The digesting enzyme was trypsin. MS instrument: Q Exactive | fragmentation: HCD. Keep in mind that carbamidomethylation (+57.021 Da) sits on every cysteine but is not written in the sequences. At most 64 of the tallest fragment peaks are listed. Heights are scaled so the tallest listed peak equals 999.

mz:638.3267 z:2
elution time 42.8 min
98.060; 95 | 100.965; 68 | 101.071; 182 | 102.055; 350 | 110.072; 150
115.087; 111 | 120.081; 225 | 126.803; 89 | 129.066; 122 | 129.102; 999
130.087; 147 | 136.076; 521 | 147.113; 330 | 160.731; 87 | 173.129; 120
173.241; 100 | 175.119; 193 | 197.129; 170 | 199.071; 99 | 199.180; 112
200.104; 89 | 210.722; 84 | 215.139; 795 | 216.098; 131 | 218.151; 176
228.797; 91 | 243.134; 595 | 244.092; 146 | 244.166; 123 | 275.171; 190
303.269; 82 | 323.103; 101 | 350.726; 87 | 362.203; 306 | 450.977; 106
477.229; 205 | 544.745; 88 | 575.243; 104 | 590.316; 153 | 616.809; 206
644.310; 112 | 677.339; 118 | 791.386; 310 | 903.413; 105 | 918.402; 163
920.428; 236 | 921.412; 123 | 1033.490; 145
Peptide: ELLENSIDSGAK - 50% or ELLENSLDSGAK - 50%
These differ only by I and L, which have the same mass.
Matched peaks (first sequence): 129.102 y1-H2O | 215.139 a2 | 243.134 b2 | 102.055 a1 | 147.113 y1 | 791.386 y8 | 362.203 y4 | 920.428 y9 | 477.229 y5 | 275.171 y3 | 101.071 internal GA-CO | 218.151 y2 | 590.316 y6 | 130.087 y1-NH3 | 244.092 internal EN | 216.098 internal SGA | 129.066 internal GA | 677.339 y7 | 903.413 y9-NH3